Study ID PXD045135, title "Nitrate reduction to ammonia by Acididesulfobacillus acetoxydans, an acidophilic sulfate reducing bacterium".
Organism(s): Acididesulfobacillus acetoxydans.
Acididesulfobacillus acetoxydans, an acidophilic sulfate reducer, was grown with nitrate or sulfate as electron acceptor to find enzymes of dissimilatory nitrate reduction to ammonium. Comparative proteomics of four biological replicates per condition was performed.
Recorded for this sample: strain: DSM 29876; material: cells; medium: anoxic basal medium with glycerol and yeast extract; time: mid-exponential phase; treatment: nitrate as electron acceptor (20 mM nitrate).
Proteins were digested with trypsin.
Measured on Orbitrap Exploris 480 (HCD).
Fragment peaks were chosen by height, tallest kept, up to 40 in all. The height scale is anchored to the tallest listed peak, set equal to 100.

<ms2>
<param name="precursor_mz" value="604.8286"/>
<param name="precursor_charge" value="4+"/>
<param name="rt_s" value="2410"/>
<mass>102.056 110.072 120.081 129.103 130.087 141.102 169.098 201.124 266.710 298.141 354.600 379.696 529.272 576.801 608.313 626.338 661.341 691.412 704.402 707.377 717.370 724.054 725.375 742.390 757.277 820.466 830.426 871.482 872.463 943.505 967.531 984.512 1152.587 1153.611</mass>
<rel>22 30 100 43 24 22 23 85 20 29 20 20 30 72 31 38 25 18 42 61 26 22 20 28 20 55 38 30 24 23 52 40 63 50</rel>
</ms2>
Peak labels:
y6	742.390
y8	984.512
y10	1152.587
y10^2	576.801
y11^2	626.338
y13^2	725.375
b5	608.313
b6	707.377
b7	820.466
b8	967.531
y1-18	129.103
y1-17	130.087
a2	201.124
int(PA-28)	141.102
int(PA)	169.098
int(PAE)	298.141
E immonium	102.056
H immonium	110.072
F immonium	120.081
Best hit: DLLEHVIFPTVPAELLDEHTK
Assignment confidence: 0.90
Elemental formula: C111H174N26O34
Monoisotopic mass: 2415.2686 Da
Cleavages seen: 8 of 20
Source protein: S-adenosylmethionine synthase (metK, A0A8S0X6W3)
Residues the ladder does not order: D1-H5, P9-T10, P12-A13, E14-L15, L16-K21